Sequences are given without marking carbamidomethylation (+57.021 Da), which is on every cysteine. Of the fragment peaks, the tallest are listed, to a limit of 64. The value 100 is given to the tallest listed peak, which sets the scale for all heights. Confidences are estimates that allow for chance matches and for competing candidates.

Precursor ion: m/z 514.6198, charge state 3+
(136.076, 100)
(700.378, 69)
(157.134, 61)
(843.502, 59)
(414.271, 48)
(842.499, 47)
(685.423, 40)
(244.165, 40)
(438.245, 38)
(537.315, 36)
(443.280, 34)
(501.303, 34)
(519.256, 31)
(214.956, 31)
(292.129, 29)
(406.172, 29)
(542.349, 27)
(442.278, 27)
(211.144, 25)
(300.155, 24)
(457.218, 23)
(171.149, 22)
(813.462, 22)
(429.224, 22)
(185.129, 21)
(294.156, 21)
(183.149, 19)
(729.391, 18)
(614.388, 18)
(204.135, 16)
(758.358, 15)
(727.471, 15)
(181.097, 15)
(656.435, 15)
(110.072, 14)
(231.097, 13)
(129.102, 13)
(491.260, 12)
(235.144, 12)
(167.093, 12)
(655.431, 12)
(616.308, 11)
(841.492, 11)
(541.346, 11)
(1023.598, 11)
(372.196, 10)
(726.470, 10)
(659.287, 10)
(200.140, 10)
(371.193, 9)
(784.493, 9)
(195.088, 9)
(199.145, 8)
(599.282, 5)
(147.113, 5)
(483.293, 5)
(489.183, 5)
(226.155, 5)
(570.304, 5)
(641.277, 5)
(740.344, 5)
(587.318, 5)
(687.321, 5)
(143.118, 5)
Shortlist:
1. VVTEEEAVALSPIGK | 99%
PTMs: none; Calculated monoisotopic mass: 1540.8348 Da; Precursor error: +1.8 ppm; Explained intensity: 18%; Precursor neutral mass: 1540.838 Da; Order not fixed by the main ion series: T3-E6, P12-I13
Explained peaks: y1+ = 147.113; y2+ = 204.135; y4+ = 414.271; y5+ = 501.303; y6+ = 614.388; y7+ = 685.423; y8+ = 784.493; b2+ = 199.145; b6+ = 687.321; b7+ = 758.358; y1-H2O+ = 129.102; y5-H2O+ = 483.293; b7-H2O+ = 740.344; a2+ = 171.149

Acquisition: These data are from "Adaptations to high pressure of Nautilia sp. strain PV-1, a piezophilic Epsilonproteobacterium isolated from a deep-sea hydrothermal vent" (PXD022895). organism=Nautilia sp. PV-1. Conditions of this sample: strain: PV-1; material: cells; genome: NZ_CP026530. enzyme=trypsin. These spectra were measured on Q Exactive HF.